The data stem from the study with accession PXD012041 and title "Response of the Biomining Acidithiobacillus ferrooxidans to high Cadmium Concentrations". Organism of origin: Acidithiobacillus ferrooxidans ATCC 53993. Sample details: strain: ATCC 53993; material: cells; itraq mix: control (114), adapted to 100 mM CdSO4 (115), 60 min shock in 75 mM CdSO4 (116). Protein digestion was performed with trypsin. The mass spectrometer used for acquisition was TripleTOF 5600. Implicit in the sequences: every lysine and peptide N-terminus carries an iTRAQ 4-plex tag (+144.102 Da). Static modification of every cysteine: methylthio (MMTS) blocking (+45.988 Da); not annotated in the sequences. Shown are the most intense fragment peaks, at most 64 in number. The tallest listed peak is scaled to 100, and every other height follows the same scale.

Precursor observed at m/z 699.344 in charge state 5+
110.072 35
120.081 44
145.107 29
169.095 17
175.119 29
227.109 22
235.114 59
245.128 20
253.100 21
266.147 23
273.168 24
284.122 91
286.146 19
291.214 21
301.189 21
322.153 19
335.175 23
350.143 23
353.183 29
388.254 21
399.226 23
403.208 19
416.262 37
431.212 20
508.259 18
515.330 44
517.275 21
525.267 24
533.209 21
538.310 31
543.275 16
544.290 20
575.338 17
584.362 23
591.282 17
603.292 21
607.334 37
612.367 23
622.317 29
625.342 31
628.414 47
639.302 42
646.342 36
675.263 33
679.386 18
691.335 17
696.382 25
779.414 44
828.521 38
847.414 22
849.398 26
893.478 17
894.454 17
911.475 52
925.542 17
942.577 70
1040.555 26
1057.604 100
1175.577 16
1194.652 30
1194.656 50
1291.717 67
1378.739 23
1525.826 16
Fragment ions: 175.119 is y1; 416.262 is y3; 515.330 is y4; 628.414 is y5; 828.521 is y7; 942.577 is y8; 1057.604 is y9; 1194.656 is y10; 1291.717 is y11; 1378.739 is y12; 1525.826 is y13; 273.168 is b1; 538.310 is b4; 625.342 is b5; 696.382 is b6; 911.475 is b8; 286.146 is y2-NH3; 925.542 is y8-NH3; 1040.555 is y9-NH3; 607.334 is b5-H2O; 779.414 is b7-H2O; 894.454 is b8-NH3; 284.122 is internal PAD; 322.153 is internal SPH; 350.143 is internal PHD; 353.183 is internal PPAS; 525.267 is internal PPASAT; 675.263 is internal PADFED; 110.072 is Imm-H; 120.081 is Imm-F
Suggested sequence: QPPASATNPADFEDPEGVFSPHDNSIIVLQR (99%)
Modified residues: only the fixed ones
Formula: C151[13C]3H234N41[15N]O51
Monoisotopic mass: 3491.7079 Da
Explained intensity: 59%
Backbone bonds with an ion: 16 of 30
Observed mass: 3491.684 Da
Order taken from the database: P2-A4, T7-N8, P9-V18, S25-I26, L29-Q30